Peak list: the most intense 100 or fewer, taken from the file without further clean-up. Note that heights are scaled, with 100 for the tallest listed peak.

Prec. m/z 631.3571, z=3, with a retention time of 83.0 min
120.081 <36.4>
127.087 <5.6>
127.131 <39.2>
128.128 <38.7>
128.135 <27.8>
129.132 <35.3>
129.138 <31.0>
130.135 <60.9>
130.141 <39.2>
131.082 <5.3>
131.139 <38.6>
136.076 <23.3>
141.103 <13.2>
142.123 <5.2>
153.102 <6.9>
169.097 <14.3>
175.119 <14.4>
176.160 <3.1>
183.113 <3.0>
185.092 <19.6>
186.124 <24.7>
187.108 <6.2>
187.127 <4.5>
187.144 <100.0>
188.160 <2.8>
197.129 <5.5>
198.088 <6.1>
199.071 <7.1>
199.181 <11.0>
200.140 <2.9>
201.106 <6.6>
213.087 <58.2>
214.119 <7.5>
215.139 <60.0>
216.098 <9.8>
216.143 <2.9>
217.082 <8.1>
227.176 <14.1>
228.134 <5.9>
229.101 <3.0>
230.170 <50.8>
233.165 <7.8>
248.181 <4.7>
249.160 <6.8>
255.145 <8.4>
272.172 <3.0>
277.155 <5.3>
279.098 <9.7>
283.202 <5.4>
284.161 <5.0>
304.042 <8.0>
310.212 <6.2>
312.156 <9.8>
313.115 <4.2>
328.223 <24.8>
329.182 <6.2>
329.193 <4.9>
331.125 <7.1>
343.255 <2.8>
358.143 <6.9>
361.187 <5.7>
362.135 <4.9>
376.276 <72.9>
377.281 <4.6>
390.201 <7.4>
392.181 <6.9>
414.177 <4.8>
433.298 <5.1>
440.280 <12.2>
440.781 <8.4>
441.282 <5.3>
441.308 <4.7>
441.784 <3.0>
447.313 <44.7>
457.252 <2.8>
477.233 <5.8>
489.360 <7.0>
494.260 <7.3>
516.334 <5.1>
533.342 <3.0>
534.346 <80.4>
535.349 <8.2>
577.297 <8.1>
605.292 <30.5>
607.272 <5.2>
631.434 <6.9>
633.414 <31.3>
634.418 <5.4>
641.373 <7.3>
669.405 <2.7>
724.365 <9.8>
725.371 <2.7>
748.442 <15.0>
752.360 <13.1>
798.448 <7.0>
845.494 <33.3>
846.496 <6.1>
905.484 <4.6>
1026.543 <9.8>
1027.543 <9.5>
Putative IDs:
1. TIILYDTNLPDVSAK[+229.1629] - very high
Error: -0.6 ppm | Intensity explained: 74% | Cleavages seen: 9 of 14 | Protein: Ketohexokinase (Khk, P97328) | Residues: 109-123 | Neutral mass: 1891.049 Da | Order not shown by the fragments: T1-I2, Y5-L9
Ions assigned: y1+ +K[+229.1629] (376.28); y2+ +A (447.31); y3+ +S (534.35); y4+ +V (633.41); y5+ +D (748.44); y6+ +P (845.49); b2+ +TI (215.14); b3+ +I (328.22); b4+ +L (441.31); y3-H2O+ (516.33); b2-H2O+ (197.13); b3-H2O+ (310.21); a2+ (187.14); internal VS-H2O (169.10); internal PD-CO (185.09); internal VS (187.11); internal TN-H2O (198.09); internal DT-H2O (199.07); internal II-CO (199.18); internal NL-CO (200.14); internal PD (213.09); internal TN (216.10); internal DT (217.08); internal II (227.18); internal NL (228.13); internal LY-CO (249.16); internal LY (277.16); internal YD (279.10); internal PDV (312.16); internal DTN-H2O (313.12); internal TNL (329.18); internal DTN (331.13); internal LYD (392.18); imm Y (136.08); intact tag (230.17); tag reporter (127.13); tag reporter (128.13); tag reporter (128.14); tag reporter (129.13); tag reporter (129.14); tag reporter (130.14); tag reporter (130.14); tag reporter (131.14); b2+ M+1 (216.14); y1+ M+1 (377.28); y3+ M+1 (535.35); y4+ M+1 (634.42); y6+ M+1 (846.50)

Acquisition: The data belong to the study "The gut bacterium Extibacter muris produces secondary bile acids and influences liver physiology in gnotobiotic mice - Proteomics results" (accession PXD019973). Sampled organism(s): Mus musculus. Liver lysed in urea/CHAPS buffer, desalted, TMT-10-plex labelled; nano-UPLC (C18, 150 min gradient) on Q Exactive HF; search against mouse UniProt in ProteomeDiscoverer 2.2. Sample details: material: liver. Proteins were cut into peptides with trypsin. Instrument: Q Exactive HF.